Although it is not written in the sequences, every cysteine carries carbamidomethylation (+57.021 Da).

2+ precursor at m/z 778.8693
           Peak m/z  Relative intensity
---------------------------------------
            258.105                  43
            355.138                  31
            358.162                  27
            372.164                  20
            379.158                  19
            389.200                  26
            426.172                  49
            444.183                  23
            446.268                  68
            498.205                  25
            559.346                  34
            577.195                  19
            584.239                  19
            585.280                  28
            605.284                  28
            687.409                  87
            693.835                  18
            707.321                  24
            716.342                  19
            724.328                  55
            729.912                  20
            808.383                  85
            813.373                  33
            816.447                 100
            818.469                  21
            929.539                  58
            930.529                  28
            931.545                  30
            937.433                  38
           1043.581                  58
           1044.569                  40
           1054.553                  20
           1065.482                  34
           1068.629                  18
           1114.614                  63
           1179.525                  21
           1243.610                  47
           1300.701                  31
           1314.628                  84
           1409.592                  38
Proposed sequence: ITYNQEWWNFR
How sure: highly likely, 90%
PTMs: none; Molecular formula: C74H97N19O19; Calculated mass: 1555.7208 Da; Mass error: +2.1 ppm; Intensity explained: 13%; Bonds covered: 4 of 10; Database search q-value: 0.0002; Precursor neutral mass: 1555.724 Da; Stretches of unproven order: I1-Y3, W7-R11
Peak identities:
808.383: y5+
937.433: y6+
1065.482: y7+
1179.525: y8+
605.284: y4-NH3+

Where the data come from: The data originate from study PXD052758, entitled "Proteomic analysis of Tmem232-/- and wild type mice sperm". Sample origin: Mus musculus. Digestion: trypsin. Mass spectrometer used: timsTOF Pro. The peak lists were processed by MaxQuant, which moves fragments of known charge to their 1+ m/z.